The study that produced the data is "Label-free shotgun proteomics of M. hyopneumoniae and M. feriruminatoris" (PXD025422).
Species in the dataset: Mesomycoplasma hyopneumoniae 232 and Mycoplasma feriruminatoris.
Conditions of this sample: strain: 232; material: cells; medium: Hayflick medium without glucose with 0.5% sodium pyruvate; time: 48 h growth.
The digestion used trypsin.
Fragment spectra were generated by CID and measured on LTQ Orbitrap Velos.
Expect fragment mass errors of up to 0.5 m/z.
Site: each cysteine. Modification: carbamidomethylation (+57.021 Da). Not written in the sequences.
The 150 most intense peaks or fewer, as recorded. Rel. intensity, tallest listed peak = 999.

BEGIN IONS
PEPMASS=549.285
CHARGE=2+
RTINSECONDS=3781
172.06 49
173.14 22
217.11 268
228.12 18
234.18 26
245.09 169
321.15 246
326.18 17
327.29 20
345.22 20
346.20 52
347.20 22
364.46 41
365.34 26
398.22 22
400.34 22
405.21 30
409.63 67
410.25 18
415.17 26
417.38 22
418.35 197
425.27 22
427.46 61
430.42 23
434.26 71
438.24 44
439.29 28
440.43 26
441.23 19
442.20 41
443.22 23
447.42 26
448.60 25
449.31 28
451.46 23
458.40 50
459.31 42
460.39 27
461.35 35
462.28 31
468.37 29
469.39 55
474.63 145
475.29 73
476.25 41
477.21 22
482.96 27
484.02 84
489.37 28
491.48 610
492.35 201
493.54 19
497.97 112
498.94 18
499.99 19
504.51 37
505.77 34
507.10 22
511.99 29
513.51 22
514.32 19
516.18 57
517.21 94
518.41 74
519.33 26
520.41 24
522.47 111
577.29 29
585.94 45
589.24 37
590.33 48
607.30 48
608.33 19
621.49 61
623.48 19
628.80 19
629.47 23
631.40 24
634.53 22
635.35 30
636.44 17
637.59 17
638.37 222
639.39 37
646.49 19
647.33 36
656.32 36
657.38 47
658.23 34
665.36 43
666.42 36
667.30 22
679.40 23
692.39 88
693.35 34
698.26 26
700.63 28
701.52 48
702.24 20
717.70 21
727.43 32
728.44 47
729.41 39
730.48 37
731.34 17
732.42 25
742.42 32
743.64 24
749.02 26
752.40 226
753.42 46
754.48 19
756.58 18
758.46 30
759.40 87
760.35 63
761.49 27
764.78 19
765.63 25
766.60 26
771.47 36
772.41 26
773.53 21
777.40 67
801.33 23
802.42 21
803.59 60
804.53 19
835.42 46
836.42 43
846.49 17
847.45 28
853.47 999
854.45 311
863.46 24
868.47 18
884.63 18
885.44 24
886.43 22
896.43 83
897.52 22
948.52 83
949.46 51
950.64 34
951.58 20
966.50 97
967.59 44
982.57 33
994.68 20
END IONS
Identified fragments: 234.18 = y2 +SK, 321.15 = y3 +S, 434.26 = y4 +I, 491.48 = y5 +G, 638.37 = y6 +F, 752.40 = y7 +N, 853.47 = y8 +T, 966.50 = y9 +L, 484.02 = y9^2+, 245.09 = b2 +ML, 346.20 = b3 +T, 607.30 = b5 +NF, 777.40 = b7 +GI, 835.42 = y8-H2O, 418.35 = y8-H2O^2+, 948.52 = y9-H2O, 442.20 = b4-H2O, 589.24 = b5-H2O, 647.33 = b6-NH3, 759.40 = b7-H2O, 847.45 = b8-NH3, 217.11 = a2 or y2-NH3, 492.35 = y5 isotope, 608.33 = b5 isotope, 639.39 = y6 isotope, 753.42 = y7 isotope, 854.45 = y8 isotope, 967.59 = y9 isotope
Candidate peptides:
* MLTNFGISSK (secure, 99%)
Formula: C48H80N12O15S
Theoretical neutral mass: 1096.5587 Da
Observed mass: 1096.555 Da